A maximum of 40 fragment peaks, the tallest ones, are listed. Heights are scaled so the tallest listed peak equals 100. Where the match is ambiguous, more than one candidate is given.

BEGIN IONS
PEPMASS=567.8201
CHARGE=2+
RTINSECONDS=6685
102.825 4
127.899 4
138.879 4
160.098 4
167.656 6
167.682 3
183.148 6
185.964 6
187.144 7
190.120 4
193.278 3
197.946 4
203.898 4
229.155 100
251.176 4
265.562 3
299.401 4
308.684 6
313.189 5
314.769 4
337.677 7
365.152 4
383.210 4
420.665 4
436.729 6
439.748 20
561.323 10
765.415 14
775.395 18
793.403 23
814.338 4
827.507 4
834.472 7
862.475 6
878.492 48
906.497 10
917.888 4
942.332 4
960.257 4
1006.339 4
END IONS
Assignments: 229.155 (y(2)) | 561.323 (b(4)) | 793.403 (b(6)) | 906.497 (b(7)) | 337.677 (b(5)-H2O^2) | 775.395 (b(6)-H2O) | 878.492 (a(7))
Best match: ERFKMTIPL
Assignment confidence: 85%
Not ruled out: none of these (prob. 15%)
Mods: none; Molecular formula: C52H87N13O13S; Precursor error: -0.9 ppm; Share of listed intensity explained: 55%; Bonds covered: 3 of 8; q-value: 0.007

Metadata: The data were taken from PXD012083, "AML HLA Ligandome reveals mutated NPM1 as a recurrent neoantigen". The material is from Homo sapiens. Sample details: material: peripheral blood mononuclear cells; clinical group: acute myeloid leukemia; extract: HLA-bound peptides (immunoprecipitation). The peptides went into the measurement without being digested by a protease. Frag. method: HCD.